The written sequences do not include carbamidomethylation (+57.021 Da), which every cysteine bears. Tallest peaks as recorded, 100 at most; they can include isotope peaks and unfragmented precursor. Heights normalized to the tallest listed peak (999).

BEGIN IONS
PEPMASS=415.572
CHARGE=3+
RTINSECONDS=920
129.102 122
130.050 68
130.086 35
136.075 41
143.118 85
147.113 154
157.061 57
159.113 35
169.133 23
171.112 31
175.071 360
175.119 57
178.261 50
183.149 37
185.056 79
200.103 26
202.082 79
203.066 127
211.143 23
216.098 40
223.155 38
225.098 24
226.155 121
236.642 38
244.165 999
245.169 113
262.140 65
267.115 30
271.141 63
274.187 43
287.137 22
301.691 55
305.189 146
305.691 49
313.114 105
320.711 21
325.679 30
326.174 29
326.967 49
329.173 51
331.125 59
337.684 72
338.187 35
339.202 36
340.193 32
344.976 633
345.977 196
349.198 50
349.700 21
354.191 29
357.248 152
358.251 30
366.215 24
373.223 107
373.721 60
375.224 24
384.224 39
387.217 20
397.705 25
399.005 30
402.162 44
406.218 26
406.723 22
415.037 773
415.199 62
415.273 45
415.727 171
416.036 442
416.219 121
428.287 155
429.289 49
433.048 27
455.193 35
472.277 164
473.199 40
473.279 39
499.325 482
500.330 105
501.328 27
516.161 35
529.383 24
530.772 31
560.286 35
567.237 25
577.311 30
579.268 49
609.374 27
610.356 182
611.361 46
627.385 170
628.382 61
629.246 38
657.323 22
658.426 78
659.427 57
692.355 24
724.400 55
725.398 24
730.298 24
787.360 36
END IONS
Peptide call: KRYEPVPLDK
ID confidence: 90%
Bond coverage: 6 of 9; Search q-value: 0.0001; Source protein: Shiftless antiviral inhibitor of ribosomal frameshifting protein homolog (Shfl, Q8CAK3); Species: Mus musculus; Measured neutral mass: 1243.694 Da
Interpreted peaks: 129.10: y1-H2O | 130.09: y1-NH3 | 136.08: immonium Y | 147.11: y1 | 236.64: y4 2+ | 262.14: y2 | 329.17: b5-NH3 2+ | 337.68: b5 2+ | 338.19: b5 2+ isotope | 375.22: y3 | 387.22: b6 2+ | 472.28: y4 | 473.28: y4 isotope | 560.29: b4-NH3 | 577.31: b4
Probable co-eluting peptide: DSQAALPK, 2+, precursor 415.22. Ions: 203.07: b2 | 244.17: y2 | 331.13: b3 | 357.25: y3 | 402.16: b4 | 428.29: y4 | 473.20: b5 | 499.33: y5 | 627.39: y6

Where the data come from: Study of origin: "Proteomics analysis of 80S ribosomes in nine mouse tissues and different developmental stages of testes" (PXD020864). Sample from Mus musculus. The study profiles the protein composition of 80S monosomes purified from nine adult mouse tissues to look for tissue-specific ribosome heterogeneity. It also profiles testes at 1, 2, 3 and 4 weeks after birth to follow ribosome composition during testis development. Sample details: material: brain; time: adult; extract: 80S ribosome (monosome) proteins. Enzyme used for proteolysis: trypsin. Which instrument and fragmentation? Orbitrap Fusion Lumos and HCD.